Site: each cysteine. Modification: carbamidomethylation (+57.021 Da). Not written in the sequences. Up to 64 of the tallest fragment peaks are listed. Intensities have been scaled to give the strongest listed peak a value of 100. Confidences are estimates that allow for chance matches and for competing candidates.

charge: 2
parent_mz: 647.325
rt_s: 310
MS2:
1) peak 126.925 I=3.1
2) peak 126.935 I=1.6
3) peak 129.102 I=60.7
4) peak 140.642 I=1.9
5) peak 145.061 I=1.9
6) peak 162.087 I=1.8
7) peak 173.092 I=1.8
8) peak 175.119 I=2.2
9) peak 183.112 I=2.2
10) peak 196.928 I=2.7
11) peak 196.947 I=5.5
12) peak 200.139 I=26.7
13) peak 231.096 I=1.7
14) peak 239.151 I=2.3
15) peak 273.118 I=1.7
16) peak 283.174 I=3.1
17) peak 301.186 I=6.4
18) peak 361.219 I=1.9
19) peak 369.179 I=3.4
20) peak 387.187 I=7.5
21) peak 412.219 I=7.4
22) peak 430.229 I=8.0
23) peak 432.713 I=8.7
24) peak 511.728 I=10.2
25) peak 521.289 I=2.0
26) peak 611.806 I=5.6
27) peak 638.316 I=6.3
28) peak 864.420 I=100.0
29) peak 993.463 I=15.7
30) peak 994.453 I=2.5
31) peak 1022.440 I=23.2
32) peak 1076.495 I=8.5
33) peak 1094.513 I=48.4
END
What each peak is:
ion	m/z
y1	175.119
y3	361.219
y8	864.420
y8^2+	432.713
y9	993.463
y10	1094.513
y11^2+	611.806
b2	200.139
b3	301.186
b4	430.229
y10-H2O	1076.495
b2-NH3	183.112
b3-H2O	283.174
b4-H2O	412.219
p-H2O^2+	638.316
internal-TE	231.096
Best hit: AKTEPGYGESVR
Reliability: confident, 99%
Mods: none
Molecular formula: C55H88N16O20
Bonds covered: 6 of 11

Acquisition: Protease for the digest: trypsin. Acquired with HCD fragmentation.